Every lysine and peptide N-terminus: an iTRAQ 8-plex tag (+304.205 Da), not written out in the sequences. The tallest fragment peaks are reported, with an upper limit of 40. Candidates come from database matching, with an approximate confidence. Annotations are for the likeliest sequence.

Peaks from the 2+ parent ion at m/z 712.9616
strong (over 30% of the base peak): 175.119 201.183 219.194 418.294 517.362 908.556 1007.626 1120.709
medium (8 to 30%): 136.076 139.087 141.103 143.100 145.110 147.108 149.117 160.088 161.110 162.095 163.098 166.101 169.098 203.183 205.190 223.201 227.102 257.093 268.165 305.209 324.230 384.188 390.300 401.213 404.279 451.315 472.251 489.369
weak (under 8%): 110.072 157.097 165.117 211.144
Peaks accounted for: 141.103 int AP-28, 169.098 int AP, 175.119 y1, 211.144 int PL, 227.102 int PE, 324.230 int PLL, 384.188 y3-17, 390.300 a1, 401.213 y3, 418.294 b1, 472.251 y4, 489.369 a2, 517.362 b2, 908.556 y8, 1007.626 y9
Suggested sequence: LVPLLLAPER
How sure: 99%
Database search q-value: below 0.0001
Organism: Acanthochromis polyacanthus
Precursor neutral mass: 1423.909 Da
Stretches of unproven order: P3-L6, P8-E9

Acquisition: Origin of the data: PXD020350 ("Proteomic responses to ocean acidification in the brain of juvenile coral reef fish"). Biological source: Acanthochromis polyacanthus. Protein cleavage by trypsin. MS instrument: Q Exactive HF.